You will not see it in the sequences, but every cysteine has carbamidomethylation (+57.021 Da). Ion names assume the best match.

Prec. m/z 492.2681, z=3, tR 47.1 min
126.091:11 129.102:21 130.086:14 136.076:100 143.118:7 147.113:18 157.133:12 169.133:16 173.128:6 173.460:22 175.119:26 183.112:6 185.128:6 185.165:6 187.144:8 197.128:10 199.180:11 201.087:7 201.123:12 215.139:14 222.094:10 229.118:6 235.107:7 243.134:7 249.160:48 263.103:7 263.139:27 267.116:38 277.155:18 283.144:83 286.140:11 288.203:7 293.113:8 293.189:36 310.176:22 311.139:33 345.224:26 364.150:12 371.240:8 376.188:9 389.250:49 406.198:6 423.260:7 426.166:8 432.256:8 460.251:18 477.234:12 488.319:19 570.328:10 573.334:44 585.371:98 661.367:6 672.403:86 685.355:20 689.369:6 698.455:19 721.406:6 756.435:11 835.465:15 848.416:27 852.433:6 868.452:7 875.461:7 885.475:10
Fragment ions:
mz,ion
175.119,y1 +R
288.203,y2 +I
389.250,y3 +T
488.319,y4 +V
585.371,y5 +P
293.189,y5 2+
756.435,y7 +GN
885.475,y8 +E
277.155,b2 +LY
406.198,b3 +E
477.234,b4 +A
371.240,y3-H2O
868.452,y8-NH3
249.160,a2
364.150,YEA internal
136.076,imm. Y
Top hit: LYEALEGNPVTIR (0.99)
Mods: none
Theoretical neutral mass: 1473.7827 Da
Explained intensity: 37%
Cleavages seen: 10 of 12

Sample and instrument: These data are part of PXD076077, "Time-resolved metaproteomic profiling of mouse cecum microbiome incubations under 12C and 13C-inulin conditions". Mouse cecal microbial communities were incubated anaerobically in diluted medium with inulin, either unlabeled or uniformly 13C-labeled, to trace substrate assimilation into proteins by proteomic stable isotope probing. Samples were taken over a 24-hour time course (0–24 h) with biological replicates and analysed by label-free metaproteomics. The digestion used trypsin. Mass spectrometer Orbitrap Fusion, fragmentation HCD.